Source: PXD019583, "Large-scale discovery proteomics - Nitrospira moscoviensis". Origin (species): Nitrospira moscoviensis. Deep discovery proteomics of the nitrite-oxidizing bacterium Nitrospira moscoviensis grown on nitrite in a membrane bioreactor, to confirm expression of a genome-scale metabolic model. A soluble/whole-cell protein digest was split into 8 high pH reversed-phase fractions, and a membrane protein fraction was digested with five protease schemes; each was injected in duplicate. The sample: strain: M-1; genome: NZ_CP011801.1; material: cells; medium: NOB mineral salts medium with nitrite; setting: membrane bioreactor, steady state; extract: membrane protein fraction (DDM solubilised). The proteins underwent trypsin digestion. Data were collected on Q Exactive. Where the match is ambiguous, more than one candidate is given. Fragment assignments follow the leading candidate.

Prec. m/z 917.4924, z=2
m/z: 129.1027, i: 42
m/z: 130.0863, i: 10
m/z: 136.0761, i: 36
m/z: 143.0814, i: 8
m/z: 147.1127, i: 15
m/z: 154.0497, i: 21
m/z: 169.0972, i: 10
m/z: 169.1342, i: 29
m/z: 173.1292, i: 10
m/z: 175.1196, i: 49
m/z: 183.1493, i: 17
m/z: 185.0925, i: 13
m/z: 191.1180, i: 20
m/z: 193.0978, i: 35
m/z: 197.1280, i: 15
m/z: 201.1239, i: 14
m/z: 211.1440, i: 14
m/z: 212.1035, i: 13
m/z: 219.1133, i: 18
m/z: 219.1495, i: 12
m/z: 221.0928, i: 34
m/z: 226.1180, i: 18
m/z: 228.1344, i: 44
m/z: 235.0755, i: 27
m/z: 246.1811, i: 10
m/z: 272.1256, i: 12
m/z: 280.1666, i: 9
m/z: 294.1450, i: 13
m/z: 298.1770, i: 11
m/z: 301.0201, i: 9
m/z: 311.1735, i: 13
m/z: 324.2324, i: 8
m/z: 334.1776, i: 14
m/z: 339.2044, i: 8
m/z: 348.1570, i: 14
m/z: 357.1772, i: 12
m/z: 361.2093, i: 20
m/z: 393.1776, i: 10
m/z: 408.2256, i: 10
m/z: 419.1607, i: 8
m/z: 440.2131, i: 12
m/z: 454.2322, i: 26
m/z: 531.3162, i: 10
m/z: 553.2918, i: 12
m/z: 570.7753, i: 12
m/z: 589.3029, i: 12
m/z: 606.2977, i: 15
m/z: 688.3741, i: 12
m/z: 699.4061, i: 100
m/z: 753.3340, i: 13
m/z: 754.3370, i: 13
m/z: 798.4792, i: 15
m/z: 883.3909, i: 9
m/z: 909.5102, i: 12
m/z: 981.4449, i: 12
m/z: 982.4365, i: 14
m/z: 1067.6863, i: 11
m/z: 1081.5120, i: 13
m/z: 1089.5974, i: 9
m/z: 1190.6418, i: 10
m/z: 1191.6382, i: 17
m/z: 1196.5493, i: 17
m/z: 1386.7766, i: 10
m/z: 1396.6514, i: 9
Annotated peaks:
- y1 +K, 147.1127
- y2 +V, 246.1811
- y3 +D, 361.2093
- y5 +GI, 531.3162
- y7 +PA, 699.4061
- y8 +V, 798.4792
- y10 +YQ, 1089.5974
- y11 +T, 1190.6418
- y13 +PV, 1386.7766
- b2 +GY, 221.0928
- b3 +I, 334.1776
- y1-18, 129.1027
- y1-17, 130.0863
- y9-17, 909.5102
- a2, 193.0978
- int PAG, 226.1180
- int PVT-18, 280.1666
- int PVT, 298.1770
- int NPV, 311.1735
- int PAGI, 339.2044
- int AGID, 357.1772
- int TYQ, 393.1776
- int PAGID, 454.2322
- int PVTYQ, 589.3029
- imm Y, 136.0761
Potential peptides:
  GYINPVTYQVPAGIDVK, 99%
PTMs: none | Precursor mass error: +1.6 ppm | Matched intensity: 46% | Protein match: Large ribosomal subunit protein uL6 (rplF, A0A0K2G9V7) | Taxon: Nitrospira moscoviensis | Precursor neutral mass: 1832.970 Da | Peptide ends: one end was not made by the enzyme | Stretches of unproven order: G1-Y2, P5-V6, Y8-Q9, P11-A12, G13-I14